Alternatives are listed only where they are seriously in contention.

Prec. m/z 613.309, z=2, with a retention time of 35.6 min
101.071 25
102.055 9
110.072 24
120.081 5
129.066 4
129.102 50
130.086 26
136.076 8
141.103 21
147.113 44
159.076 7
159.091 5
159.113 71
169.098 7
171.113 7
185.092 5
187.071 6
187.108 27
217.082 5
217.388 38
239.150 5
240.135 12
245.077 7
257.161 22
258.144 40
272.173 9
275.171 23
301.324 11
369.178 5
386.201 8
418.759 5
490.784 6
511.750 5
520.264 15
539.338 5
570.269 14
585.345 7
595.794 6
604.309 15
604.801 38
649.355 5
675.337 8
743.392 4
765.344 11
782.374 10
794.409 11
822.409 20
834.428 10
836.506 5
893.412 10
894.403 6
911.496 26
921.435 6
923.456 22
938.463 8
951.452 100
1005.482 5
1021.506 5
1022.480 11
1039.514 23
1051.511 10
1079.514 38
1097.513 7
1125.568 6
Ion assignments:
147.113  y1
275.171  y2
938.463  y8
1039.514  y9
520.264  y9^2
187.108  b2
675.337  b7
822.409  b8
951.452  b9
1079.514  b10
129.102  y1-H2O
130.086  y1-NH3
257.161  y2-H2O
258.144  y2-NH3
386.201  y3-H2O
921.435  y8-NH3
1021.506  y9-H2O
1022.480  y9-NH3
511.750  y9-NH3^2
169.098  b2-H2O
159.113  a2
794.409  a8
923.456  a9
1051.511  a10
604.309  parent-H2O^2
604.801  parent-NH3^2
101.071  imm Q
102.055  imm E
120.081  imm F
Likeliest peptide: SVTSRGSFEQK
Confidence in the match: strong, 90%
Could also be: nothing close
Monoisotopic mass: 1224.6099 Da
Matched intensity: 68%
Bonds covered: 6 of 10
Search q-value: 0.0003
Taxon: Mus musculus
Neutral mass: 1224.603 Da
Peptide ends: one end was not made by the enzyme
Order taken from the database: S1-V2, S4-S7

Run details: Sample organism: Mus musculus. The proteins were cleaved with trypsin. For these measurements the instrument was Q Exactive HF and fragmentation was done by HCD.